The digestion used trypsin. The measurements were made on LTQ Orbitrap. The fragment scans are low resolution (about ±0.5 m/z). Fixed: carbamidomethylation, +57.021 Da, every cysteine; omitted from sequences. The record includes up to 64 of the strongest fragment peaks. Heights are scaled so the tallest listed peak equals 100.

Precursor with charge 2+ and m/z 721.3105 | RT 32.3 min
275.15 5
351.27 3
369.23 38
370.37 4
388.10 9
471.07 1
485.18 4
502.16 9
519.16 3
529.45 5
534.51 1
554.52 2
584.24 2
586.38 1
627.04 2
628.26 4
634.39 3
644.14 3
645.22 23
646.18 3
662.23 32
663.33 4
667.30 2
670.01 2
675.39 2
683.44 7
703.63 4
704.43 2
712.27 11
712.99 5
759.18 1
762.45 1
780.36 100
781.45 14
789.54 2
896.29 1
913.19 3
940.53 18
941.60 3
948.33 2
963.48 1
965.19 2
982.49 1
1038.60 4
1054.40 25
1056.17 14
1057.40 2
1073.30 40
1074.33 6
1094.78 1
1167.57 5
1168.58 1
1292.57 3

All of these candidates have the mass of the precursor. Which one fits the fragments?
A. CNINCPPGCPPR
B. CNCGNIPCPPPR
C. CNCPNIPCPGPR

Answer: A

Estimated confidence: 99%
Ions assigned: 369.23 [y3] | 529.45 [y4] | 586.38 [y5] | 683.44 [y6] | 780.36 [y7] | 940.53 [y8] | 1054.40 [y9] | 1167.57 [y10] | 584.24 [y10++] | 275.15 [b2] | 388.10 [b3] | 502.16 [b4] | 662.23 [b5] | 913.19 [b8] | 1073.30 [b9] | 351.27 [y3-H2O] | 485.18 [b4-NH3] | 644.14 [b5-H2O] | 645.22 [b5-NH3] | 634.39 [a5] | 712.27 [parent-H2O++] | 370.37 [y3 13C] | 646.18 [b5-NH3 13C] | 663.33 [b5 13C] | 781.45 [y7 13C] | 941.60 [y8 13C] | 1074.33 [b9 13C] | 1168.58 [y10 13C]